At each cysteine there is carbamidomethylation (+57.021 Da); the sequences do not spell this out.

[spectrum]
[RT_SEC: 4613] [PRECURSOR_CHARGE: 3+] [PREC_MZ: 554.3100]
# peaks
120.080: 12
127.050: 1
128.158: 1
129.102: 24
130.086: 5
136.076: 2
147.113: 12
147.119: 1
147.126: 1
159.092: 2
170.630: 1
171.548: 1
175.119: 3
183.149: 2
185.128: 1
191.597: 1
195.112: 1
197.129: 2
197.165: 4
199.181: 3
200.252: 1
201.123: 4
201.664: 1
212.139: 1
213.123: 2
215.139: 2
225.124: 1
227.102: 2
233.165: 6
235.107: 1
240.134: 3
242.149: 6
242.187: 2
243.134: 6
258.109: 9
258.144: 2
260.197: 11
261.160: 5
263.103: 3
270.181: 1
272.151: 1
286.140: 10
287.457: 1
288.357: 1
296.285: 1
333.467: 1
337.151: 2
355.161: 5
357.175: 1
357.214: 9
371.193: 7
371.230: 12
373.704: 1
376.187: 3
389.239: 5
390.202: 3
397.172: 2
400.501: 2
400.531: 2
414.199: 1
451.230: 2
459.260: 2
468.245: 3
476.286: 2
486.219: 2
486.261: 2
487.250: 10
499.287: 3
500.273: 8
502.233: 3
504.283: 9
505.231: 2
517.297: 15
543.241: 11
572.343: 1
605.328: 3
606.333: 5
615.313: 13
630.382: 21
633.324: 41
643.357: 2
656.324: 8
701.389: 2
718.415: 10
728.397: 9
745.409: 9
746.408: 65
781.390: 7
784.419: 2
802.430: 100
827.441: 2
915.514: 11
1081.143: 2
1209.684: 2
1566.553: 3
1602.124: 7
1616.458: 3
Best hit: KDFLELIGDIQELK
Certainty: 99%
PTMs: none; Formula: C76H125N17O24; Theoretical neutral mass: 1659.9083 Da; Precursor mass error: -0.1 ppm; Share of listed intensity explained: 78%; Cleavages seen: 10 of 13; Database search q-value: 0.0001; Source protein: cGMP-dependent protein kinase 1 (cGK1, E7BBH9); Position in protein: 632-645; Protein's organism: Schistosoma mansoni; Measured neutral mass: 1659.908 Da; Residues the ladder does not order: K1-L4
Identified fragments:
- 120.080: imm. F
- 129.102: y(1)-H2O
- 130.086: y(1)-NH3
- 147.113: y(1)
- 215.139: internal LE-CO
- 225.124: internal LE-H2O
- 227.102: b(2)-NH3
- 233.165: internal FL-CO
- 235.107: internal DF-CO
- 242.149: internal IQ
- 242.187: y(2)-H2O
- 243.134: internal LE
- 258.109: internal QE
- 260.197: y(2)
- 261.160: internal FL
- 263.103: internal DF
- 286.140: internal IGD
- 357.175: internal DIQ
- 371.193: internal IQE
- 371.230: y(3)-H2O
- 373.704: b(6)^2
- 376.187: internal DFL
- 389.239: y(3)
- 390.202: internal FLE
- 414.199: internal GDIQ
- 476.286: a(4)
- 486.219: internal DIQE
- 487.250: b(4)-NH3
- 499.287: y(4)-H2O
- 500.273: y(4)-NH3
- 504.283: b(4)
- 505.231: internal DFLE
- 517.297: y(4)
- 605.328: a(5)
- 615.313: b(5)-H2O
- 630.382: y(5)
- 633.324: b(5)
- 718.415: a(6)
- 728.397: b(6)-H2O
- 745.409: y(6)
- 746.408: b(6)
- 784.419: y(7)-H2O
- 802.430: y(7)
- 915.514: y(8)

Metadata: The sample was obtained from Schistosoma mansoni. enzyme=trypsin.